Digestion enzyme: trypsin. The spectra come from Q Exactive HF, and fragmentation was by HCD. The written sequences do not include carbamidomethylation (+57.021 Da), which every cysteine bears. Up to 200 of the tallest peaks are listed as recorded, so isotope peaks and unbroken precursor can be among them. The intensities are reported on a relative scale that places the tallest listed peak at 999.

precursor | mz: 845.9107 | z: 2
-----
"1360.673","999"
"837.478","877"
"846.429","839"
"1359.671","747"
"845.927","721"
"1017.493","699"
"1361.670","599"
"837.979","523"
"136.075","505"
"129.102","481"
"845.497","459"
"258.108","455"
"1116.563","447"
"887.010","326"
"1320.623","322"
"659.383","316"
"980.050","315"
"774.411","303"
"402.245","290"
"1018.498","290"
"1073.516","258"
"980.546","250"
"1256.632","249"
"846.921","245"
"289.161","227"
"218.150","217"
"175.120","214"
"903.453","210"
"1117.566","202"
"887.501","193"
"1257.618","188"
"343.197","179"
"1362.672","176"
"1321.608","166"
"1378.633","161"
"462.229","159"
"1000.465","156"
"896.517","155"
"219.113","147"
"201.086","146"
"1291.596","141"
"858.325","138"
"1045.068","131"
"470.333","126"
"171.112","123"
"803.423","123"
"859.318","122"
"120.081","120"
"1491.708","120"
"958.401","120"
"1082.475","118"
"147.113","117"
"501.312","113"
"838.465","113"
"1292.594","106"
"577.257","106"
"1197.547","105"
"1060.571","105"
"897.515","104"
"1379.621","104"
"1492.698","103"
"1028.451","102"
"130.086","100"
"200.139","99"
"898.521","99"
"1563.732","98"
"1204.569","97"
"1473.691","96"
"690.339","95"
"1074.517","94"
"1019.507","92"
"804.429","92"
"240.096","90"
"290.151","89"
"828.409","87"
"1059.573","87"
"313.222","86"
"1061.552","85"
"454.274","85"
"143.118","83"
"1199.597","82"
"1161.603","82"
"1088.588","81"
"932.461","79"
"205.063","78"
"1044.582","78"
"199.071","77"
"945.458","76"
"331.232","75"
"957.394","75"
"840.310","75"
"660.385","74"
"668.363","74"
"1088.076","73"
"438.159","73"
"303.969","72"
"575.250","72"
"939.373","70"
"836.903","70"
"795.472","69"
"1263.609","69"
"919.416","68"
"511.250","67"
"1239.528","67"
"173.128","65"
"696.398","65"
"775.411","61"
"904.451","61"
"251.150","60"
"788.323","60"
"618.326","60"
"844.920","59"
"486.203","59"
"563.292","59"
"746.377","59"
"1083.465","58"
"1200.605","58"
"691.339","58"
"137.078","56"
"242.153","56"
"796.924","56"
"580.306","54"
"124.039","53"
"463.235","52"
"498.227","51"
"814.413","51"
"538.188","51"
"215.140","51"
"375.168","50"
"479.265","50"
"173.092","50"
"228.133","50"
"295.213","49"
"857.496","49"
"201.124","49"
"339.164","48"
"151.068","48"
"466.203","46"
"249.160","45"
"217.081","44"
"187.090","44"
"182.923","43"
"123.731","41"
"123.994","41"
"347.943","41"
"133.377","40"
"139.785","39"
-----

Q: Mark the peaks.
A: y1 at 175.120 | y2 at 289.161 | y3 at 402.245 | y4 at 501.312 | y6 at 659.383 | y7 at 774.411 | y8 at 903.453 | y9 at 1017.493 | y10 at 1116.563 | y11 at 1263.609 | y12 at 1320.623 | b2 at 201.086 | b3 at 258.108 | b6 at 575.250 | y9-NH3 at 1000.465 | y11-CH4SO at 1199.597 | y14-NH3 at 1473.691 | b3-H2O at 240.096 | b6-CH4SO at 511.250 | a2 at 173.092 | parent-H2O 2+ at 836.903 | int. GLG at 228.133 | int. GLGM(+15.99) at 375.168 | y6 M+1 at 660.385 | y7 M+1 at 775.411 | y8 M+1 at 904.451 | y9 M+1 at 1018.498 | y9 M+2 at 1019.507 | y10 M+1 at 1117.566 | y11-CH4SO M+1 at 1200.605

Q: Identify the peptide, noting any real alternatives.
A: AEGLGM(+15.99)VNEDGTVINR (prob. 99%)
Likely also present: KALSSMGANYSSYLAK [z=2] - y1 at 147.113 | b2 at 200.139 | y2 at 218.150 | b3 at 313.222 | y3 at 331.232 | b6 at 618.326 | y6 at 668.363 | y11 at 1204.569 | y12 at 1291.596 | y13 at 1378.633 | y14 at 1491.708